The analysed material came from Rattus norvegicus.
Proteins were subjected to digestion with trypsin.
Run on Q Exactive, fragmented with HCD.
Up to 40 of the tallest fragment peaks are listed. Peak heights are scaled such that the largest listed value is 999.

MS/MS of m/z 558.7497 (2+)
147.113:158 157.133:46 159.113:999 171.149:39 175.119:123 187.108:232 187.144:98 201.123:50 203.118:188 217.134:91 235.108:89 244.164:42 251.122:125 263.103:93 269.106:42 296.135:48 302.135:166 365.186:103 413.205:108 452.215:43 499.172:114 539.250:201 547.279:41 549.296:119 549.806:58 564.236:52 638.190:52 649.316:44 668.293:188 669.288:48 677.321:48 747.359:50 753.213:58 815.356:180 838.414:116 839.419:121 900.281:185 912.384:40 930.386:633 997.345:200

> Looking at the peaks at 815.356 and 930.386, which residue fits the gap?
Gap of 115.030 observed, consistent with residue mass 115.027 for aspartate (D).

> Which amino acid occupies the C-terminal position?
Lysine (K).

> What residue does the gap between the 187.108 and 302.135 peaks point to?
The match is aspartate (D): gap 115.027, residue mass 115.027.

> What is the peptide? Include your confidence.
SVDFESSSMK - 99%

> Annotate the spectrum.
[(147.11, "y1+"), (159.11, "a2+"), (187.11, "b2+"), (235.11, "internal DF-CO"), (263.10, "internal DF"), (302.14, "b3+"), (365.19, "y3+"), (452.22, "y4+"), (539.25, "y5+"), (668.29, "y6+"), (815.36, "y7+"), (912.38, "y8-H2O+"), (930.39, "y8+")]

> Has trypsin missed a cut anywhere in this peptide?
None were missed.

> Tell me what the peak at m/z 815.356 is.
It is y7+ at m/z 815.356: the last 7 residues (FESSSMK), charge 1+.